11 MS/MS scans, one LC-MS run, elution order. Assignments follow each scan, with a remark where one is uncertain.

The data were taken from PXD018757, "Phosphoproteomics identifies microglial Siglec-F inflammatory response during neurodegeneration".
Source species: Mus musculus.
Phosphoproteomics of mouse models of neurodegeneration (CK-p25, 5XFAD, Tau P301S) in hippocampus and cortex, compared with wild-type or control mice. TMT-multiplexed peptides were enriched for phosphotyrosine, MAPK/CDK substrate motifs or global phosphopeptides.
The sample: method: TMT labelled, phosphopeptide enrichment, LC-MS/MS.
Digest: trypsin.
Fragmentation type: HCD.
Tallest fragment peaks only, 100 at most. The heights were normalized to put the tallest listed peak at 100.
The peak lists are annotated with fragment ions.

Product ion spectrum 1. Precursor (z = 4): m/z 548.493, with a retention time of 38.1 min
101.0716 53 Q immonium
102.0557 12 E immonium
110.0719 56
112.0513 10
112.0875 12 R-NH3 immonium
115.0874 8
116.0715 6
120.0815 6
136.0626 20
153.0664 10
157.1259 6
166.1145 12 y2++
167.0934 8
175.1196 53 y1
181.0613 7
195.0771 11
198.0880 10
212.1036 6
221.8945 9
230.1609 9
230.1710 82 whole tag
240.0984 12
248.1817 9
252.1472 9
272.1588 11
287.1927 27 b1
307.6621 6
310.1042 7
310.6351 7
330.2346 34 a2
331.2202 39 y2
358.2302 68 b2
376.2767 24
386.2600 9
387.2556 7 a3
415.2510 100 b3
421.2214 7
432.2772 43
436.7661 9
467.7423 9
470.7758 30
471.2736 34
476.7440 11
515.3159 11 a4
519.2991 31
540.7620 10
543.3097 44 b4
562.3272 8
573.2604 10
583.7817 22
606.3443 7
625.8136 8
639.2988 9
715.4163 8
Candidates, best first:
* [TMT6plex]-GAGQQQS[Phospho]QEM[Oxidation]M[Oxidation]EVDRR (fairly confident)

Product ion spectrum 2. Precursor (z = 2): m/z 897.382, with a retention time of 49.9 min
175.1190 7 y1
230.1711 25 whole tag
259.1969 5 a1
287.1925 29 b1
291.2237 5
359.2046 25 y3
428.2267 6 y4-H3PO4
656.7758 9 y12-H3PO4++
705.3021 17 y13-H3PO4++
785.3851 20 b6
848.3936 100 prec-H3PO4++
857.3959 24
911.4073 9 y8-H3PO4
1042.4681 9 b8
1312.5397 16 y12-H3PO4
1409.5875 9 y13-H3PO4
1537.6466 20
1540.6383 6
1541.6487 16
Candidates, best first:
* [TMT6plex]-GPPGC[Carbamidomethyl]SPC[Carbamidomethyl]PES[Phospho]PSR (confident)

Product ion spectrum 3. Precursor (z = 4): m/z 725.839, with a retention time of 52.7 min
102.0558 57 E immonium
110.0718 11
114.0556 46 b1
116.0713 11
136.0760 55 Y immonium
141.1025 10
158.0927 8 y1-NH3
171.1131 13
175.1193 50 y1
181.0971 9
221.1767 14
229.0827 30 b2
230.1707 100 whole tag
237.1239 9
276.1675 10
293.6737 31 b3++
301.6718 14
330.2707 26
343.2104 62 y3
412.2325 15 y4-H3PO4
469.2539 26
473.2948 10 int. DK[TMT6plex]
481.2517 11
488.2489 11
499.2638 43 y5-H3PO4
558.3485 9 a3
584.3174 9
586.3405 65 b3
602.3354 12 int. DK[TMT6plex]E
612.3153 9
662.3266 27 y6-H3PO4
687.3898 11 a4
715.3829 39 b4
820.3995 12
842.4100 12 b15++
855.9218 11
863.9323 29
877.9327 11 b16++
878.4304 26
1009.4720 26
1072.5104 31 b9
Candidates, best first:
* [Acetyl]-ADK[TMT6plex]EAGGGDAGPRETAPTSTYSS[Phospho]PAR (fairly confident)

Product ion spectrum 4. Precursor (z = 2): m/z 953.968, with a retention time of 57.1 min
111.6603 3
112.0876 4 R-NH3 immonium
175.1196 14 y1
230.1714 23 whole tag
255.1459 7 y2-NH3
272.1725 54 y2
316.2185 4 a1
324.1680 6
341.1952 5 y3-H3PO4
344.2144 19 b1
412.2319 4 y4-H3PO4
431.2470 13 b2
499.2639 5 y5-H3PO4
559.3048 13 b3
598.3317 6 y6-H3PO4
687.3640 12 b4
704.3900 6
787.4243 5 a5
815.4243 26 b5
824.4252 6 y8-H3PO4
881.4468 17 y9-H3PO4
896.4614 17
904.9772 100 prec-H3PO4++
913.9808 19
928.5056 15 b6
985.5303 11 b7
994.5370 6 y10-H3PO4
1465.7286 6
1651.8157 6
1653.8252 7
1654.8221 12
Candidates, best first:
* [TMT6plex]-NSQQQLGPEVSAS[Phospho]PR (confident)

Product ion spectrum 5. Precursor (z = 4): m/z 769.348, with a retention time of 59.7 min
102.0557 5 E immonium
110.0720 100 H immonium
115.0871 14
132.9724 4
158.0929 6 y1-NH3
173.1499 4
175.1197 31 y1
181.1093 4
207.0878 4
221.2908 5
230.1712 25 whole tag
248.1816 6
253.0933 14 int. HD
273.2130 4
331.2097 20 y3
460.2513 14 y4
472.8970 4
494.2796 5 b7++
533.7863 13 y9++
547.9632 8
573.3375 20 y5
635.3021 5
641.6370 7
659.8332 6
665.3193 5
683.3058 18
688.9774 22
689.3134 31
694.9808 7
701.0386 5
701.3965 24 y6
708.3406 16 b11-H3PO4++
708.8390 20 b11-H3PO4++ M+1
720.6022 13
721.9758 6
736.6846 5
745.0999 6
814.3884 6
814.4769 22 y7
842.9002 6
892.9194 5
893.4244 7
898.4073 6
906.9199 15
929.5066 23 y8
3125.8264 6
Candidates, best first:
* [TMT6plex]-RTGESARS[Phospho]EDDAAS[Phospho]GEHDIQIEGVR (leaning)
* [TMT6plex]-RT[Phospho]GESARSEDDAAS[Phospho]GEHDIQIEGVR (doubtful)
* [TMT6plex]-RTGES[Phospho]ARSEDDAAS[Phospho]GEHDIQIEGVR (doubtful)
These differ only in where the modification sits.

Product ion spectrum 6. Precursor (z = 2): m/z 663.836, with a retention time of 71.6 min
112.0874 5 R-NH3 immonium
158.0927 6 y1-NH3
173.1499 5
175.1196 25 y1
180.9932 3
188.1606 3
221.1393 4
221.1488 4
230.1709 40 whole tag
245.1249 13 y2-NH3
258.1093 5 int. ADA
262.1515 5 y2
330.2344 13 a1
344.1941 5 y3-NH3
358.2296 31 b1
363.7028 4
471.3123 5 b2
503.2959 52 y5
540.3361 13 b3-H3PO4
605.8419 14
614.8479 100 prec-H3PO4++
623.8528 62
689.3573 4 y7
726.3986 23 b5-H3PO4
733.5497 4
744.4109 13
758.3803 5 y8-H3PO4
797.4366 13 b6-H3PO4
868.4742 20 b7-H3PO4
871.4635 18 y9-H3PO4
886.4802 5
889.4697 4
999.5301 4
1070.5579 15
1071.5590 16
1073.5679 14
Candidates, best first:
* [TMT6plex]-QLS[Phospho]ADAAVSR (confident)

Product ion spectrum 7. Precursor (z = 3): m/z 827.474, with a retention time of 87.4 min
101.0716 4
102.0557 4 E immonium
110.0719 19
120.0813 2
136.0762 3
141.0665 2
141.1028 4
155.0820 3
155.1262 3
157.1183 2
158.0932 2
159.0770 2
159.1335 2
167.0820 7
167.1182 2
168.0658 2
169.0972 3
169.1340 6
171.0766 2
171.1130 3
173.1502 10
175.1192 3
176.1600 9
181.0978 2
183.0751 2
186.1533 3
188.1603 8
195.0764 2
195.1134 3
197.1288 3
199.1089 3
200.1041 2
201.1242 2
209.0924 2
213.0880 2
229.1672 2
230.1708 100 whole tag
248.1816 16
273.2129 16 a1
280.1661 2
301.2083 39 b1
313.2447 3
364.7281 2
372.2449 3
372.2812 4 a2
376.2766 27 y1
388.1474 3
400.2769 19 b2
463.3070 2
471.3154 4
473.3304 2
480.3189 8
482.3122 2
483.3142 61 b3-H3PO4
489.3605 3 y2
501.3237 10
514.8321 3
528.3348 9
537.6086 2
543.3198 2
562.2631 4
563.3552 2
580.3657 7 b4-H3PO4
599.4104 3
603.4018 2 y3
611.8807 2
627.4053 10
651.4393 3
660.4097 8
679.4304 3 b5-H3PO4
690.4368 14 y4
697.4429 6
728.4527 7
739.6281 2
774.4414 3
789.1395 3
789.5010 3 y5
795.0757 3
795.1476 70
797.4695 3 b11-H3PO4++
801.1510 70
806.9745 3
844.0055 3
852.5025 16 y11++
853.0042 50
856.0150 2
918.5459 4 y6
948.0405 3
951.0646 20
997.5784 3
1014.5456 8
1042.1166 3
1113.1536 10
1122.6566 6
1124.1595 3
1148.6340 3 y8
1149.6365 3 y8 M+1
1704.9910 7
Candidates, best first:
* [TMT6plex]-AVT[Phospho]PVPTK[TMT6plex]TEEVSNLK[TMT6plex] (leaning)
* [TMT6plex]-AVTPVPT[Phospho]K[TMT6plex]TEEVSNLK[TMT6plex] (doubtful)
These differ only in where the modification sits.

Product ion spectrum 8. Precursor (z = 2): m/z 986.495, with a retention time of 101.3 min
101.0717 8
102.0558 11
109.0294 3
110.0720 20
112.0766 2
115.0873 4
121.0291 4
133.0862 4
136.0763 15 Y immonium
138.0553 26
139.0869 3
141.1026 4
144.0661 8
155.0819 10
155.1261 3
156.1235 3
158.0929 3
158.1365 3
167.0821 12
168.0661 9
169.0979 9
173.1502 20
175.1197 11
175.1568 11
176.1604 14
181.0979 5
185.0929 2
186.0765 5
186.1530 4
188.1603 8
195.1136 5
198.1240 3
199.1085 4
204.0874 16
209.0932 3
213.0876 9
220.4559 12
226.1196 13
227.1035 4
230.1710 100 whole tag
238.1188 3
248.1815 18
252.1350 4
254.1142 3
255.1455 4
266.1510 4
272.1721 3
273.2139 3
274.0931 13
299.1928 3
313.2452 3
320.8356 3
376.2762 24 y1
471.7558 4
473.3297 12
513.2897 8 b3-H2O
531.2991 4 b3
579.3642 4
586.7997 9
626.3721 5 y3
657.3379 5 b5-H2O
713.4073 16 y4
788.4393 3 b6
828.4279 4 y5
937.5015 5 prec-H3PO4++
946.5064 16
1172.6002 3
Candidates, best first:
* [TMT6plex]-SVDSGIY[Phospho]LDSSYK[TMT6plex] (leaning)
* [TMT6plex]-SVDS[Phospho]GIYLDSSYK[TMT6plex] (doubtful)
These differ only in where the modification sits.

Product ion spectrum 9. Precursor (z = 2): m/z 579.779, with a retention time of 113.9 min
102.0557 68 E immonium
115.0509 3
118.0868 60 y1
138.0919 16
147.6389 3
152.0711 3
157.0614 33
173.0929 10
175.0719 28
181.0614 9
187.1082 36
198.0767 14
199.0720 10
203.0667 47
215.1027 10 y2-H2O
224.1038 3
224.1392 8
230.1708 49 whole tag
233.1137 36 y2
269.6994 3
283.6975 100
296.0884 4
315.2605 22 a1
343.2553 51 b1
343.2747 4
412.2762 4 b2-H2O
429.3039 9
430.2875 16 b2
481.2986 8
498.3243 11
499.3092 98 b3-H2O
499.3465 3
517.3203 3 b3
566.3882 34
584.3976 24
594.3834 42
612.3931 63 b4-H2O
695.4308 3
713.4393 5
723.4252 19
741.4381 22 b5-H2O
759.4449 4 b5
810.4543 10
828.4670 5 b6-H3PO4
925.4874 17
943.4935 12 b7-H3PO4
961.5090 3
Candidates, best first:
* [TMT6plex]-LSSIES[Phospho]DV (leaning)
* [TMT6plex]-LSS[Phospho]IESDV (doubtful)
These differ only in where the modification sits.

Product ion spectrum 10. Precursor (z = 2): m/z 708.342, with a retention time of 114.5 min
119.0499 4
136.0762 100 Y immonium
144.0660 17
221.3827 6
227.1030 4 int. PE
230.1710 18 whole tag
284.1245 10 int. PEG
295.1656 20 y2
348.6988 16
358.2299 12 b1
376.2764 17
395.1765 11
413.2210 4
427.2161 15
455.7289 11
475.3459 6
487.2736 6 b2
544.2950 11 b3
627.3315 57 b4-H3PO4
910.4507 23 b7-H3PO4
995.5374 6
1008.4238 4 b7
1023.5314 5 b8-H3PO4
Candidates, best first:
* [TMT6plex]-QEGT[Phospho]PEGLYL (confident)

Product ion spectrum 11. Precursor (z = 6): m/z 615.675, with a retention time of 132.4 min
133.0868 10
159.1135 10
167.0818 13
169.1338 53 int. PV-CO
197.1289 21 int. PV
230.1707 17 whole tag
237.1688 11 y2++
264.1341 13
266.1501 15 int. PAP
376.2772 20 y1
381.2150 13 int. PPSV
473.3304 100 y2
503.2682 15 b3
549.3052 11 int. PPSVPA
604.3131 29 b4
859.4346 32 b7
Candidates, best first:
* [TMT6plex]-SADTPSAPS[Phospho]PPPTPAPVPVPLPPSVPAPVSVPK[TMT6plex] (doubtful)
* [TMT6plex]-SADTPSAPSPPPTPAPVPVPLPPSVPAPVS[Phospho]VPK[TMT6plex] (doubtful)
* [TMT6plex]-SADTPSAPSPPPT[Phospho]PAPVPVPLPPSVPAPVSVPK[TMT6plex] (doubtful)
These differ only in where the modification sits.